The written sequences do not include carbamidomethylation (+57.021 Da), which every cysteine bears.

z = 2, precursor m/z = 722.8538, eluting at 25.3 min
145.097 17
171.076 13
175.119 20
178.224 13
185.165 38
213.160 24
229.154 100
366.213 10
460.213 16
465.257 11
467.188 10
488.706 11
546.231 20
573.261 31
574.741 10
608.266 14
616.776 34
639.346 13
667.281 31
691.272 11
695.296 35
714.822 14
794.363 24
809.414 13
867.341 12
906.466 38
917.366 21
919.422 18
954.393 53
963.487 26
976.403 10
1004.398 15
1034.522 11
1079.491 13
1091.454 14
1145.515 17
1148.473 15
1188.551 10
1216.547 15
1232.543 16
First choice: LVSPEHQCQHPL (prob. 80%)
Measured neutral mass: 1443.693 Da
Annotation: a2 = 185.17, b2 = 213.16, y2 = 229.15, y3 = 366.21, y7++ = 460.21, y9++ = 573.26, y10-NH3++ = 608.27, y10++ = 616.78, y7 = 919.42, b9 = 1079.49, y9 = 1145.52, a10 = 1188.55, b10 = 1216.55, y10 = 1232.54

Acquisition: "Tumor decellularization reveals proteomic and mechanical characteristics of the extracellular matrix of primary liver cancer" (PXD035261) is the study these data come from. Sample: Homo sapiens. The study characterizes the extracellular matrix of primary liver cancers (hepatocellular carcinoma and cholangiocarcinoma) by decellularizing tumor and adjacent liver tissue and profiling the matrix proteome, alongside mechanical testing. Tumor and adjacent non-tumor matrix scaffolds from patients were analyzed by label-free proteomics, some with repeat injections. Protein digestion was performed with trypsin. Fragmentation was carried out by HCD, with Orbitrap Fusion Lumos as the instrument.